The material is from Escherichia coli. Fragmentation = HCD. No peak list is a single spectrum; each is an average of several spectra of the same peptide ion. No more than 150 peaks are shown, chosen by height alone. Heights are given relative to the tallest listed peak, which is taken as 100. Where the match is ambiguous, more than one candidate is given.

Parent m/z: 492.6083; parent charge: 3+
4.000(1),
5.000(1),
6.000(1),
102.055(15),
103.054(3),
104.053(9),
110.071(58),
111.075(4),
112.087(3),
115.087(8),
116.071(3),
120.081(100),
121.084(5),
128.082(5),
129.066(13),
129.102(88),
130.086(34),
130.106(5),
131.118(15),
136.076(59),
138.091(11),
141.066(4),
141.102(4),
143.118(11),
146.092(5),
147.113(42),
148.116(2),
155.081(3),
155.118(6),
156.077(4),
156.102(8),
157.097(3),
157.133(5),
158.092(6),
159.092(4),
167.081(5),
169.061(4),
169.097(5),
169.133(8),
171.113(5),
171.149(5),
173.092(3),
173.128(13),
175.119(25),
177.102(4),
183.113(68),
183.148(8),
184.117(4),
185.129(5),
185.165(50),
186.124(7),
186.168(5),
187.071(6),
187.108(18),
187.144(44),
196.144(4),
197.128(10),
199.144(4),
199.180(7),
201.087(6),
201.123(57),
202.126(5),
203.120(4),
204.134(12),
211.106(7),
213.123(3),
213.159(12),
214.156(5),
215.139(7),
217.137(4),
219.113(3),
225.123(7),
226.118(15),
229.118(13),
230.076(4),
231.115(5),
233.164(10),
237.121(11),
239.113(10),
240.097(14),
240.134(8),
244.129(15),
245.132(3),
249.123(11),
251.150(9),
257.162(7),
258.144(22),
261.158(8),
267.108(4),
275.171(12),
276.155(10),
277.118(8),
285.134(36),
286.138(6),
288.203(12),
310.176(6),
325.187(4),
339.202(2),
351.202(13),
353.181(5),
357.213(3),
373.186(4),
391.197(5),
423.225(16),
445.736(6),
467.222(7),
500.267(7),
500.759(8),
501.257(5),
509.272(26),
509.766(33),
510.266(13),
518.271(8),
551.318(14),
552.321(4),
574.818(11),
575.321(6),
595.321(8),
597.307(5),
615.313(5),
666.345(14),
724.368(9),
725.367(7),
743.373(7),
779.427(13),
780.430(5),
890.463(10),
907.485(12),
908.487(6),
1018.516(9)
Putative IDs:
#1 EVVIQQIDKFEK [firm]
PTMs: none | Theoretical neutral mass: 1474.8031 Da
Annotated peaks:
  102.055 a1
  120.081 immonium F
  121.084 immonium F iso1
  129.102 y1-H2O
  130.086 y1-NH3
  130.106 y1-H2O iso1
  147.113 y1
  148.116 y1 iso1
  201.123 a2
  202.126 a2 iso1
  211.106 b2-H2O
  229.118 b2
  258.144 y2-H2O
  276.155 y2
  310.176 b3-H2O
  357.213 internal IDK
  391.197 internal DKF
  423.225 y3
  445.736 y7-NH3++
  509.272 y8-H2O++
  509.766 y8-NH3++
  510.266 y8-NH3++ iso1
  518.271 y8++
  551.318 y4
  552.321 y4 iso1
  574.818 y9++
  575.321 y9++ iso1
  666.345 y5
  779.427 y6
  780.430 y6 iso1
  890.463 y7-NH3
  907.485 y7
  908.487 y7 iso1
  1018.516 y8-NH3